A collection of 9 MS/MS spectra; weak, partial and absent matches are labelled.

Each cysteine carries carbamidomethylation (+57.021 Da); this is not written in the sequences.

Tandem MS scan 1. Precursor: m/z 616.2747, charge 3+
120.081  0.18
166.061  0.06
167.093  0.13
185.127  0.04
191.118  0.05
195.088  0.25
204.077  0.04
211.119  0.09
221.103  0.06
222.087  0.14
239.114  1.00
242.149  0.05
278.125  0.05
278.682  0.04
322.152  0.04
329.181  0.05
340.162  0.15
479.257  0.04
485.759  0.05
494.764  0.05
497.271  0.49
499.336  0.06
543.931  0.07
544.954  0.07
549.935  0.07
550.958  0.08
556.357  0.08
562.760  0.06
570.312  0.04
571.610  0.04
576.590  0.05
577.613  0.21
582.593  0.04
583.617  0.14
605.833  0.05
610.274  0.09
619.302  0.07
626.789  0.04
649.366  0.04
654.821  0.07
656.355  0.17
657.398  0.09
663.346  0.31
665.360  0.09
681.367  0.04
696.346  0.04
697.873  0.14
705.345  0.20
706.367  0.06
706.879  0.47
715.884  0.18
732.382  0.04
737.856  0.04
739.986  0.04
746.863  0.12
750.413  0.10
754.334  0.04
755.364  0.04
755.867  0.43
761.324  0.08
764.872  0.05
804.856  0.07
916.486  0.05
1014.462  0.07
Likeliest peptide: THTTALAGR[Label:13C(6)15N(4)]S[Phospho]PS[Phospho]PASGR[Label:13C(6)15N(4)]
Match probability: 99%
Elemental formula: C56[13C]12H117N17[15N]8O30P2
Protein match: Serine/arginine repetitive matrix protein 2 (SRRM2, Q9UQ35)
Species: Homo sapiens
Peak labels: 185.127 (y1) | 211.119 (a2) | 239.114 (b2) | 242.149 (y2) | 322.152 (b3-H2O) | 329.181 (y3) | 340.162 (b3) | 479.257 (y5-H2O) | 494.764 (b10-H3PO4 2+) | 497.271 (y5) | 562.760 (y11-H3PO4 2+) | 582.593 (y16 3+) | 583.617 (precursor-H3PO4 3+) | 610.274 (precursor-H2O 3+) | 619.302 (y12-H3PO4 2+) | 626.789 (b12-H3PO4 2+) | 654.821 (y13-H3PO4 2+) | 663.346 (y7-H3PO4) | 705.345 (y14-H3PO4 2+) | 754.334 (y14 2+) | 755.867 (y15-H3PO4 2+) | 761.324 (y7) | 804.856 (y15 2+)

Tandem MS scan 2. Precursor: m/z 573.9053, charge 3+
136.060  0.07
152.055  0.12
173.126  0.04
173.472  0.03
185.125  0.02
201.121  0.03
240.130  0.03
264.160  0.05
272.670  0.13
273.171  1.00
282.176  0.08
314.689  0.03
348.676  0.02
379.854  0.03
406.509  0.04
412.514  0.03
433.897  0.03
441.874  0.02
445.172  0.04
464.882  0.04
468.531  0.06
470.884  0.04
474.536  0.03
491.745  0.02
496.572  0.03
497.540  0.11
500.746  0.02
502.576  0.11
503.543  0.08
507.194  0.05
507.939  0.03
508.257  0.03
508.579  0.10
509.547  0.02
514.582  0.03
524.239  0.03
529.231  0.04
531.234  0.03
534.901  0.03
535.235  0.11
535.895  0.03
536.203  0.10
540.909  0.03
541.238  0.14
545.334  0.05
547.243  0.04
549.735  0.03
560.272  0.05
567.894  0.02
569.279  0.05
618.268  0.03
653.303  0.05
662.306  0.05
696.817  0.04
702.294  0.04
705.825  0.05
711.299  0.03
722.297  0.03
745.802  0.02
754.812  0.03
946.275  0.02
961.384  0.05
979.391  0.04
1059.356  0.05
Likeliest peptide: LSGEHS[Phospho]ESST[Phospho]PR[Label:13C(6)15N(4)]PR[Label:13C(6)15N(4)]
Match probability: 50%
Lower-ranked matches: LSGEHSES[Phospho]ST[Phospho]PR[Label:13C(6)15N(4)]PR[Label:13C(6)15N(4)] [25%]; LSGEHSESS[Phospho]T[Phospho]PR[Label:13C(6)15N(4)]PR[Label:13C(6)15N(4)] [15%]
The fragments leave the site open.
Protein match: Pogo transposable element with ZNF domain (POGZ, Q7Z3K3)
Species: Homo sapiens
Peak labels, taking the likeliest candidate: 173.126 (a2) | 185.125 (y1) | 201.121 (b2) | 240.130 (b3-H2O) | 273.171 (y4 2+) | 282.176 (y2) | 314.689 (y5-H3PO4 2+) | 445.172 (int. T[Phospho]PR[Label:13C(6)15N(4)]) | 507.194 (y12 3+) | 524.239 (b5) | 536.203 (y13 3+) | 541.238 (precursor-H3PO4 3+) | 545.334 (y4) | 549.735 (y9-H3PO4 2+) | 567.894 (precursor-H2O 3+) | 618.268 (y10-H3PO4 2+) | 711.299 (y12-H3PO4 2+) | 722.297 (b7-H3PO4) | 754.812 (y13-H3PO4 2+)

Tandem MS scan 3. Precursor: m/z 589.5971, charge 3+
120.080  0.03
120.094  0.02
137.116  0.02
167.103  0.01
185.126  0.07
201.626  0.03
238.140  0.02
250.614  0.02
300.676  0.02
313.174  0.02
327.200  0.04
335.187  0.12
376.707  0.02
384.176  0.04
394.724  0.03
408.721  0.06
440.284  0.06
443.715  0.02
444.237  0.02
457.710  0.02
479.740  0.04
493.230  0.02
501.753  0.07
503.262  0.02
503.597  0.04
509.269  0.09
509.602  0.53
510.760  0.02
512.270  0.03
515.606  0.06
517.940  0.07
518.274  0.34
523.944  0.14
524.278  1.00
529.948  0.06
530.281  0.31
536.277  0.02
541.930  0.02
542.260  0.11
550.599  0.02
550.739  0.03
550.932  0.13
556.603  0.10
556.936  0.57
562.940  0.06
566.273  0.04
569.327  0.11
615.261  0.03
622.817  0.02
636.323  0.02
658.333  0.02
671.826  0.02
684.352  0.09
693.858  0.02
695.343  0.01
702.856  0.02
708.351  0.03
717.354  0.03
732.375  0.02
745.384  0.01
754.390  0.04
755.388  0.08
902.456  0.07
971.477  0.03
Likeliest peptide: R[Label:13C(6)15N(4)]S[Phospho]R[Label:13C(6)15N(4)]PTS[Phospho]FADELAAR[Label:13C(6)15N(4)]
Match probability: 90%
Elemental formula: C48[13C]18H111N11[15N]12O28P2
Peak labels: 120.080 (immonium F) | 185.126 (y1) | 201.626 (b3-H3PO4 2+) | 250.614 (b3 2+) | 300.676 (b5-H3PO4 2+) | 327.200 (y3) | 384.176 (b6-H3PO4 2+) | 440.284 (y4) | 457.710 (b7-H3PO4 2+) | 493.230 (b8-H3PO4 2+) | 550.739 (b9-H3PO4 2+) | 556.936 (precursor-H3PO4 3+) | 569.327 (y5) | 615.261 (b10-H3PO4 2+) | 684.352 (y6) | 755.388 (y7) | 902.456 (y8) | 971.477 (y9-H3PO4)

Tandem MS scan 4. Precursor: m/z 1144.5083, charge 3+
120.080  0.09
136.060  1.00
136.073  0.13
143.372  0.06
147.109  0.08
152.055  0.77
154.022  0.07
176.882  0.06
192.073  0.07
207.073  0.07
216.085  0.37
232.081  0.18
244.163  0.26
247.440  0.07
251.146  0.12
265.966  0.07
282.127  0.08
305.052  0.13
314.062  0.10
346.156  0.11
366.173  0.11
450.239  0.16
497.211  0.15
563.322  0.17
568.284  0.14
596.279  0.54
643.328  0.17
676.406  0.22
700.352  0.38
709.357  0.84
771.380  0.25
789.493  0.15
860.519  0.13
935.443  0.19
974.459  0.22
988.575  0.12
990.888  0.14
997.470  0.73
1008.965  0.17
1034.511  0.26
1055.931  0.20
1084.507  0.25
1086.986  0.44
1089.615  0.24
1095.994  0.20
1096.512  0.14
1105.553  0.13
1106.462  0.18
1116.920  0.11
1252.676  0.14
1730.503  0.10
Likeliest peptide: HLDMVLPEVASSCGPSTS[Phospho]PSNTSPEAGPSSQPK
Match probability: 40%
Lower-ranked matches: HLDMVLPEVAS[Phospho]SCGPSTSPSNTSPEAGPSSQPK [15%]; HLDMVLPEVASSCGPSTSPS[Phospho]NTSPEAGPSSQPK [10%]; HLDMVLPEVASS[Phospho]CGPSTSPSNTSPEAGPSSQPK [10%]; another sequence or form [25%]
The fragments leave the site open.
Peak labels, taking the likeliest candidate: 147.109 (y1) | 244.163 (y2) | 251.146 (b2) | 366.173 (b3) | 497.211 (b4) | 568.284 (a5) | 596.279 (b5) | 643.328 (y6) | 700.352 (y7) | 709.357 (b6) | 771.380 (y8) | 935.443 (b8) | 974.459 (b19-H3PO4 2+) | 997.470 (y10) | 1034.511 (b9) | 1084.507 (y11) | 1105.553 (b10)

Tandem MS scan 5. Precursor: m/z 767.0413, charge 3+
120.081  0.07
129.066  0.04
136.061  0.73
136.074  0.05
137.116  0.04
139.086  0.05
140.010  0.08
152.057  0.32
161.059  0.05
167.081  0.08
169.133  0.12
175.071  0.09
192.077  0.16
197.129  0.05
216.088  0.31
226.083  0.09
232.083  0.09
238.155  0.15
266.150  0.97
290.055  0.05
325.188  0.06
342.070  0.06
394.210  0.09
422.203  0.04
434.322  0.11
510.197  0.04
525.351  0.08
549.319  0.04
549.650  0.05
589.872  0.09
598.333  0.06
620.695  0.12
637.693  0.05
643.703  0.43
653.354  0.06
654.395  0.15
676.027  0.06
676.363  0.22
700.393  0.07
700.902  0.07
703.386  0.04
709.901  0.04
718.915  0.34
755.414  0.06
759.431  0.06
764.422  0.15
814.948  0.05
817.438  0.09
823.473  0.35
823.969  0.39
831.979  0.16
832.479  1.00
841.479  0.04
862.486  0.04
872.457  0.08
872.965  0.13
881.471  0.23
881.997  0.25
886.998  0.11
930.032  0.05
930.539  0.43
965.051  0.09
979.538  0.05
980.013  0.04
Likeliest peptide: SSS[Phospho]PVQVEEEPVR[Label:13C(6)15N(4)]LAS[Phospho]LR[Label:13C(6)15N(4)]K[Label:13C(6)15N(2)]
Match probability: 85%
Lower-ranked matches: S[Phospho]SSPVQVEEEPVR[Label:13C(6)15N(4)]LAS[Phospho]LR[Label:13C(6)15N(4)]K[Label:13C(6)15N(2)] [10%]
The fragments leave the site open.
Elemental formula: C72[13C]18H157N17[15N]10O37P2
Protein match: Phosphatase and actin regulator 4 (PHACTR4, Q8IZ21)
Species: Homo sapiens
Peak labels, taking the likeliest candidate: 137.116 (y1-H2O) | 175.071 (b2) | 325.188 (int. PVQ) | 342.070 (b3) | 434.322 (y3) | 525.351 (y9-H3PO4 2+) | 589.872 (y10-H3PO4 2+) | 653.354 (y16 3+) | 654.395 (y11-H3PO4 2+) | 703.386 (y11 2+) | 718.915 (y12-H3PO4 2+) | 817.438 (y13 2+) | 832.479 (y14-H3PO4 2+) | 872.457 (y14-H2O 2+) | 872.965 (y14-NH3 2+) | 881.471 (y14 2+) | 930.539 (y16-H3PO4 2+) | 979.538 (y16 2+)

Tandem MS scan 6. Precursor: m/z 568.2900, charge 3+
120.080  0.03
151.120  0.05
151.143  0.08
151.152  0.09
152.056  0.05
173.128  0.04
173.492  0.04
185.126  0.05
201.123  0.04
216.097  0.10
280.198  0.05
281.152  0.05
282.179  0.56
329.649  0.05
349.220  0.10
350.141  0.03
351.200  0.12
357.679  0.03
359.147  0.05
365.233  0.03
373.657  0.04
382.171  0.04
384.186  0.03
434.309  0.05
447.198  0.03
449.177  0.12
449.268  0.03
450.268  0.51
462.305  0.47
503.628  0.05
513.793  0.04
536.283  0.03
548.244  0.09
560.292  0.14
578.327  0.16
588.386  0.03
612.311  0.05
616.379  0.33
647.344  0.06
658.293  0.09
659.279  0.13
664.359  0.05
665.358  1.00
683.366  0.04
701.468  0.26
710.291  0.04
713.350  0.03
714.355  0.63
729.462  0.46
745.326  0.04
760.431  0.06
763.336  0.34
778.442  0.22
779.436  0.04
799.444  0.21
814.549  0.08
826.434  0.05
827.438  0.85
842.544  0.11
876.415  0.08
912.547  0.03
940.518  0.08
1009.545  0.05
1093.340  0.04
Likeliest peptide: R[Label:13C(6)15N(4)]LS[Phospho]LPGLLSQVS[Phospho]PR[Label:13C(6)15N(4)]
Match probability: 99%
Elemental formula: C55[13C]12H121N13[15N]8O25P2
Protein match: Alsin (ALS2, Q96Q42)
Species: Homo sapiens
Peak labels: 173.128 (int. LS-CO) | 185.126 (y1) | 201.123 (int. LS) | 216.097 (int. SQ) | 280.198 (b2) | 282.179 (y2) | 329.649 (y5-H2O 2+) | 349.220 (b3-H3PO4) | 351.200 (y3-H3PO4) | 357.679 (b6 2+) | 365.233 (b7-H3PO4 2+) | 373.657 (y6-NH3 2+) | 382.171 (y6 2+) | 447.198 (b3) | 449.177 (y3) | 450.268 (y4-H3PO4) | 462.305 (b4-H3PO4) | 548.244 (y4) | 616.379 (b6-H3PO4) | 658.293 (y5-H2O) | 659.279 (y5-NH3) | 665.358 (y6-H3PO4) | 714.355 (b6) | 729.462 (b7-H3PO4) | 745.326 (y6-H2O) | 763.336 (y6) | 778.442 (y7-H3PO4) | 779.436 (y7-H3PO4 13C) | 799.444 (a7) | 827.438 (b7) | 842.544 (b8-H3PO4) | 876.415 (y7) | 940.518 (b8) | 1009.545 (b9-H2O)

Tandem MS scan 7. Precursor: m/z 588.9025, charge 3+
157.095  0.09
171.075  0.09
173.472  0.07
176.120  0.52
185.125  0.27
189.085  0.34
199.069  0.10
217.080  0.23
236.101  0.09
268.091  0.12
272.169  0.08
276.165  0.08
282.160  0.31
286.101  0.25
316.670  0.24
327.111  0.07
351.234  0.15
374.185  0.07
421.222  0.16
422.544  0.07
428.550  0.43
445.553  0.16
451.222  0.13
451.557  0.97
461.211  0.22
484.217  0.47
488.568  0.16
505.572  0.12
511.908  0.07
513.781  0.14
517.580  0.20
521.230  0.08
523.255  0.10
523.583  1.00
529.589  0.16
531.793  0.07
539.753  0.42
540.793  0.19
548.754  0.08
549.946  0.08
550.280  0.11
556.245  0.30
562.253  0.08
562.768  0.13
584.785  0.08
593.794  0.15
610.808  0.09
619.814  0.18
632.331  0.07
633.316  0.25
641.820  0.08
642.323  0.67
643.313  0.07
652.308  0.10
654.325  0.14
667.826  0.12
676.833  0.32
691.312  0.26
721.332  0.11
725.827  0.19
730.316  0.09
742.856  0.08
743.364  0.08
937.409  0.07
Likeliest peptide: SES[Phospho]PCLR[Label:13C(6)15N(4)]DS[Phospho]PDR[Label:13C(6)15N(4)]R[Label:13C(6)15N(4)]
Match probability: 98%
Elemental formula: C43[13C]18H105N11[15N]12O30P2S
Protein match: DNA-binding protein SATB2 (SATB2, Q9UPW6)
Species: Homo sapiens
Peak labels: 176.120 (y2 2+) | 185.125 (y1) | 189.085 (a2) | 199.069 (b2-H2O) | 217.080 (b2) | 282.160 (y4 2+) | 286.101 (b3-H3PO4) | 316.670 (y5-H3PO4 2+) | 351.234 (y2) | 374.185 (y6-H3PO4 2+) | 461.211 (y10 3+) | 513.781 (y8-H3PO4 2+) | 556.245 (precursor-H3PO4 3+) | 562.768 (y8 2+) | 593.794 (y9-H3PO4 2+) | 632.331 (y5-H3PO4) | 642.323 (y10-H3PO4 2+) | 652.308 (int. PCLR[Label:13C(6)15N(4)]D) | 691.312 (y10 2+) | 725.827 (y11-H3PO4 2+) | 730.316 (y5) | 937.409 (b8-H3PO4)

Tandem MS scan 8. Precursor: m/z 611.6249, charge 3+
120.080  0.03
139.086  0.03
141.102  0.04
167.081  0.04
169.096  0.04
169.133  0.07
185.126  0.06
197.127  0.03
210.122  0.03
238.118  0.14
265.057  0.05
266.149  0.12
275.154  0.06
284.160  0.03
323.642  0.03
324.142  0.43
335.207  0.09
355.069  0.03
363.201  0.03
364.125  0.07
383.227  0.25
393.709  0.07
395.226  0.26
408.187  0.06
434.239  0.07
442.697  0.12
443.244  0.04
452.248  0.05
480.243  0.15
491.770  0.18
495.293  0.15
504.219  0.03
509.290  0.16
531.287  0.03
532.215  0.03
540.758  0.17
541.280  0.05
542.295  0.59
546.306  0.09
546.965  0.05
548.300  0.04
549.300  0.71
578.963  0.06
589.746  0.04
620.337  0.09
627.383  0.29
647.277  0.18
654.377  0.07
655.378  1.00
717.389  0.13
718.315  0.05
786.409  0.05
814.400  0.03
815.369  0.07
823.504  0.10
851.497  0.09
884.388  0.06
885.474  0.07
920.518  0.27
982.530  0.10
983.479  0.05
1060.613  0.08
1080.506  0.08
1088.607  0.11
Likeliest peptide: R[Label:13C(6)15N(4)]IDFIPVS[Phospho]PAPS[Phospho]PTR[Label:13C(6)15N(4)]
Match probability: 99%
Elemental formula: C63[13C]12H123N13[15N]8O27P2
Protein match: PPP2R1A-PPP2R2A-interacting phosphatase regulator 1 (PABIR1, Q96E09)
Species: Homo sapiens
Peak labels: 120.080 (immonium F) | 141.102 (int. PA-CO) | 169.096 (int. PA) | 169.133 (int. PV-CO) | 185.126 (y1) | 197.127 (int. PV) | 265.057 (int. S[Phospho]P) | 266.149 (int. PAP) | 275.154 (y5-H3PO4 2+) | 324.142 (y5 2+) | 364.125 (int. PVS[Phospho]) | 383.227 (y3) | 395.226 (b3) | 408.187 (y7 2+) | 442.697 (y8-H3PO4 2+) | 452.248 (y4-H3PO4) | 509.290 (b9-H3PO4 2+) | 532.215 (y4-H2O) | 540.758 (y10-H3PO4 2+) | 542.295 (b4) | 549.300 (y5-H3PO4) | 578.963 (precursor-H3PO4 3+) | 589.746 (y10 2+) | 620.337 (y6-H3PO4) | 627.383 (a5) | 647.277 (y5) | 655.378 (b5) | 717.389 (y7-H3PO4) | 718.315 (y6) | 815.369 (y7) | 823.504 (a7) | 851.497 (b7) | 884.388 (y8-H3PO4) | 920.518 (b8-H3PO4) | 1080.506 (y10-H3PO4) | 1088.607 (b10-H3PO4)

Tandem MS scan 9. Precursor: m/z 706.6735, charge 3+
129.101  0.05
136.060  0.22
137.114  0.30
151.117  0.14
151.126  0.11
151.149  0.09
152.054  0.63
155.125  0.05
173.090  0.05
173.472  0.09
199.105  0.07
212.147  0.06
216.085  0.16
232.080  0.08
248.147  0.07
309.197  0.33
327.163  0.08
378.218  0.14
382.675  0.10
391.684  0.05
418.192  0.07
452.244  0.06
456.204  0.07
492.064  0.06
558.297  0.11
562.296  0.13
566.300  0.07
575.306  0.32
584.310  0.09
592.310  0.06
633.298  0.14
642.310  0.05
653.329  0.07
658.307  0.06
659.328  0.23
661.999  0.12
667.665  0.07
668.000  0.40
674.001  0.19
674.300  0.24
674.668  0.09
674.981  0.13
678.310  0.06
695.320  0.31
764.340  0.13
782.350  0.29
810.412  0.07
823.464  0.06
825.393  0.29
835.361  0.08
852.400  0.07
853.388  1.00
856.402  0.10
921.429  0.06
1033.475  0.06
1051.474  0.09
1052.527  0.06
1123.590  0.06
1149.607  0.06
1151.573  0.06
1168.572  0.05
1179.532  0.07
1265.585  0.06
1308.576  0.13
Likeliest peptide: R[Label:13C(6)15N(4)]VGEQDSAPTQEK[Label:13C(6)15N(2)]PTS[Phospho]PGK[Label:13C(6)15N(2)]
Match probability: 95%
Elemental formula: C65[13C]18H139N18[15N]8O35P
Protein match: Sorbin and SH3 domain-containing protein 1 (SORBS1, Q9BX66)
Species: Homo sapiens
Peak labels: 137.114 (y1-H2O) | 155.125 (y1) | 199.105 (int. PT) | 212.147 (y2) | 309.197 (y3) | 327.163 (int. PTQ) | 378.218 (y4-H3PO4) | 382.675 (b7-H2O 2+) | 391.684 (b7 2+) | 418.192 (b8-H2O 2+) | 452.244 (b4) | 456.204 (int. PTQE) | 562.296 (b5-H2O) | 584.310 (y11-H3PO4 2+) | 592.310 (int. PTQEK[Label:13C(6)15N(2)]) | 633.298 (y11 2+) | 674.001 (precursor-H3PO4 3+) | 674.300 (y6) | 678.310 (b6-NH3) | 695.320 (b6) | 764.340 (b7-H2O) | 782.350 (b7) | 810.412 (y7) | 825.393 (a8) | 835.361 (b8-H2O) | 853.388 (b8) | 856.402 (b16-H3PO4 2+) | 921.429 (y8-H2O) | 1033.475 (b10-H2O) | 1051.474 (b10) | 1168.572 (y10) | 1179.532 (b11) | 1265.585 (y11) | 1308.576 (b12)

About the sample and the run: The sample material stems from Homo sapiens. Instrument of acquisition: Orbitrap Fusion.